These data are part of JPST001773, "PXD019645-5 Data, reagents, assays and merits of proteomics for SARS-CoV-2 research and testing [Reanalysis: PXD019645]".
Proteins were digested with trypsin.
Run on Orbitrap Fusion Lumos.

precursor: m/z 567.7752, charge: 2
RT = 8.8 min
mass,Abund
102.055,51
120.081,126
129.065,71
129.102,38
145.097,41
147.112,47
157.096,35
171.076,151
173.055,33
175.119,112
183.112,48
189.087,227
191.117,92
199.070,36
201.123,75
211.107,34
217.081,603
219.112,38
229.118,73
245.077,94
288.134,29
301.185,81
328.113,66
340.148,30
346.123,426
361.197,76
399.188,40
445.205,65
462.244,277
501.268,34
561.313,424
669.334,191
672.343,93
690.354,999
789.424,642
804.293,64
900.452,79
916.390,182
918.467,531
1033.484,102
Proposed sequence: TDEVEVTWR
Conf.: 99%
Formula: C49H75N13O18; Calculated monoisotopic mass: 1133.5353 Da; Precursor error: +0.5 ppm; Share of listed intensity explained: 79%; Cleavages seen: 8 of 8; Order not shown by the fragments: none
Ions assigned: 102.055 is E immonium, 175.119 is y1, 183.112 is internal VT-H2O, 189.087 is a2, 199.070 is b2-H2O, 201.123 is internal VT, 211.107 is internal EV-H2O, 217.081 is b2, 229.118 is internal EV, 245.077 is internal DE, 288.134 is internal TW, 328.113 is b3-H2O, 346.123 is b3, 361.197 is y2, 462.244 is y3, 561.313 is y4, 672.343 is y5-H2O, 690.354 is y5, 789.424 is y6, 900.452 is y7-H2O, 918.467 is y7, 1033.484 is y8